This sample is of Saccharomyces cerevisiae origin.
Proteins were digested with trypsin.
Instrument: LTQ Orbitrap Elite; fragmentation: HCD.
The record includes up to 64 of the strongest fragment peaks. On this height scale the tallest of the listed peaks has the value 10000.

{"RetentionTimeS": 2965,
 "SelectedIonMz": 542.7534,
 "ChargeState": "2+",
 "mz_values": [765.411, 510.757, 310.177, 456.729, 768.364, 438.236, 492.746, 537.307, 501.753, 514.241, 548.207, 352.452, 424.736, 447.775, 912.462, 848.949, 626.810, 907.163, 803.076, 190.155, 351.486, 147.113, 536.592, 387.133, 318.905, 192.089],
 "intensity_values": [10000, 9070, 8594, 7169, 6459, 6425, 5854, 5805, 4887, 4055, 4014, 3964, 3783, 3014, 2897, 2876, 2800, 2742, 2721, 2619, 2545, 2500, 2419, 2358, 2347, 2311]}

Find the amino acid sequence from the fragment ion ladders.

The neutral mass of the precursor (m/z 542.7534, 2+) is 1083.492 Da.

Here is the y series, read from the C-terminus and starting from water plus a proton (19.018):
y1 147.113: +128.095 = K
y2 310.177: +163.064 = Y
y3 438.236: +128.059 = Q
y4 537.307: +99.071 = V
y? 765.411: +228.104 = tentatively D + L/I, or E + V, or M + P, or N + N, order unknown
y? 912.462: +147.051 = M(+15.99)
Between the last y ion and the whole peptide (MH+): 172.04 = tentatively D + G, order unknown

These steps get as far as {172.04}M[+15.9949]{228.104}VQYK, leaving the gaps open.

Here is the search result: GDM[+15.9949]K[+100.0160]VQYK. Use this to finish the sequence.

Gap 172.04 -> GD (172.048)
Gap 228.104 -> K[+100.0160] (228.111)
Whole peptide: calculated 1083.491 Da, measured 1083.492.

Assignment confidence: almost certain, 99%
Explained peaks: {"y1+": 147.11, "y2+": 310.18, "y3+": 438.24, "y4+": 537.31, "y5+": 765.41, "y6+": 912.46, "y6++": 456.73, "y7++": 514.24, "b4+": 548.21, "precursor-CH4SO++": 510.76}